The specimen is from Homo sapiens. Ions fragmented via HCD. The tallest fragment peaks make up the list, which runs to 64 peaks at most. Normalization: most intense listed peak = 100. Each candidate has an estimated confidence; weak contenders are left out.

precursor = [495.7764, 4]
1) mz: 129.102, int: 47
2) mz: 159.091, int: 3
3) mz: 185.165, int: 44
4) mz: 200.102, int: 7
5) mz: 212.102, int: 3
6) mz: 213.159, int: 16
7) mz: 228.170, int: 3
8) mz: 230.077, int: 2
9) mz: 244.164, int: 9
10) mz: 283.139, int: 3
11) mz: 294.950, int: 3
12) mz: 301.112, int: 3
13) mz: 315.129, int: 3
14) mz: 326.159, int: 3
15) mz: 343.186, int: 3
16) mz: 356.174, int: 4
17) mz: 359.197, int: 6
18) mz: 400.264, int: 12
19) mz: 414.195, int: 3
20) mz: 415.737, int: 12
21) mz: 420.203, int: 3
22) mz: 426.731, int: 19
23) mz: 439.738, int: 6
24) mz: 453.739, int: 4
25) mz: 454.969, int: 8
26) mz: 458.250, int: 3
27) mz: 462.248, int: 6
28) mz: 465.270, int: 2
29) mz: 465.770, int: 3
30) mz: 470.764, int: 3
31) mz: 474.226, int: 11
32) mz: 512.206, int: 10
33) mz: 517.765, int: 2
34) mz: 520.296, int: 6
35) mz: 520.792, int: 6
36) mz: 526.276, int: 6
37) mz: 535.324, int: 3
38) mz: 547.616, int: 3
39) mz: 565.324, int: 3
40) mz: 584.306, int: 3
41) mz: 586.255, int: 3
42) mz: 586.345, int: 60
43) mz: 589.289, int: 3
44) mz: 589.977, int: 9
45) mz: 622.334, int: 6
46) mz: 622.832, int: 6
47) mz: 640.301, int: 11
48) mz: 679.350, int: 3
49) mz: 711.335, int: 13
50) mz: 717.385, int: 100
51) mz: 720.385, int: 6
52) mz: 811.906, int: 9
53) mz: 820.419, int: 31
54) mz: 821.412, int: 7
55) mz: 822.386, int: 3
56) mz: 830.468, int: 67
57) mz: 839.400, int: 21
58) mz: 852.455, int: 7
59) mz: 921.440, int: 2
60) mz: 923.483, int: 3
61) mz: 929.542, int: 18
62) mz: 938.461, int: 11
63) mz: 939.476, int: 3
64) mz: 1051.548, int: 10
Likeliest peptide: LVKPNANDAQVLMWRPK 99%
Modifications: none | Molecular formula: C89H146N26O23S | Calculated monoisotopic mass: 1979.0775 Da | Explained intensity: 81% | Bond coverage: 12 of 16 | Observed mass: 1979.076 Da | Residues the ladder does not order: L1-V2, P4-A6, P16-K17
Peak annotations:
y1-H2O+	129.102
immonium W	159.091
a2+	185.165
int(AQ)	200.102
int(PN)	212.102
b2+	213.159
int(VK)	228.170
int(ND)	230.077
y2+	244.164
int(PNA)	283.139
int(AND)	301.112
int(DAQ)	315.129
int(WR)	343.186
y5++	359.197
y3+	400.264
int(DAQV)	414.195
y6++	415.737
b8++	426.731
b9-NH3++	453.739
b9++	462.248
y7++	465.270
y7++ M+1	465.770
int(MWR)	474.226
int(PNAND)	512.206
b10-NH3++	517.765
y8-NH3++	520.792
b10++	526.276
b5-NH3+	535.324
y4+	586.345
y15+++	589.977
y10++	622.334
y10++ M+1	622.832
y11++	679.350
y5+	717.385
y14-NH3++	811.906
y14++	820.419
y6+	830.468
b8+	852.455
b9+	923.483
y7+	929.542
b10+	1051.548